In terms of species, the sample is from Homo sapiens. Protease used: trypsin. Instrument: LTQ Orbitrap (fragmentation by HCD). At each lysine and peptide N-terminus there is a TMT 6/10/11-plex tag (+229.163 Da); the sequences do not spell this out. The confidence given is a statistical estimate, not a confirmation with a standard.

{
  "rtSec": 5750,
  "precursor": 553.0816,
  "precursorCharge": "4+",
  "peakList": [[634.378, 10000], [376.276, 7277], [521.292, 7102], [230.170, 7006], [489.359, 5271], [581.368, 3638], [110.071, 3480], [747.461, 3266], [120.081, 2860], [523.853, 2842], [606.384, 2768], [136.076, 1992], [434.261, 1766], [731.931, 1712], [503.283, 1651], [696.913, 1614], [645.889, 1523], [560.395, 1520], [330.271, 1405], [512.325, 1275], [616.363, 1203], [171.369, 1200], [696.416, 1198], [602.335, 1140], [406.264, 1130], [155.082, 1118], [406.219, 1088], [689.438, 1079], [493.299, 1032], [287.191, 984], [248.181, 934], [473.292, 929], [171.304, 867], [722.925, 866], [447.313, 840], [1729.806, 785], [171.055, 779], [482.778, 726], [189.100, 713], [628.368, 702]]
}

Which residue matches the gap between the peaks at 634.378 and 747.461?
With a residue mass of 113.084, leucine or isoleucine (L/I) matches the gap of 113.083.

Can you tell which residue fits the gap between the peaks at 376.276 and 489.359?
Subtraction gives 113.083, which matches the residue mass of leucine or isoleucine (L/I) (113.084).

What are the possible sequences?
GFSLLATEDKEALK
Estimated probability: 99%

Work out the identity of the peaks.
376.276 -> y1 +K; 489.359 -> y2 +L; 560.395 -> y3 +A; 689.438 -> y4 +E; 523.853 -> y5++ +K; 581.368 -> y6++ +D; 645.889 -> y7++ +E; 696.416 -> y8++ +T; 731.931 -> y9++ +A; 287.191 -> b1 +G; 434.261 -> b2 +F; 521.292 -> b3 +S; 634.378 -> b4 +L; 747.461 -> b5 +L; 722.925 -> y9-H2O++; 503.283 -> b3-H2O; 616.363 -> b4-H2O; 406.264 -> a2; 493.299 -> a3; 606.384 -> a4; 473.292 -> int DK; 602.335 -> int EDK; 120.081 -> imm F; 230.170 -> whole tag; 696.913 -> y8++ isotope

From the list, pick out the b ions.
b1, b2, b3, b4 and b5.

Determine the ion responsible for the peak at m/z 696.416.
The m/z 696.416 peak is y8++, meaning the last 8 residues (TEDKEALK), charge 2+.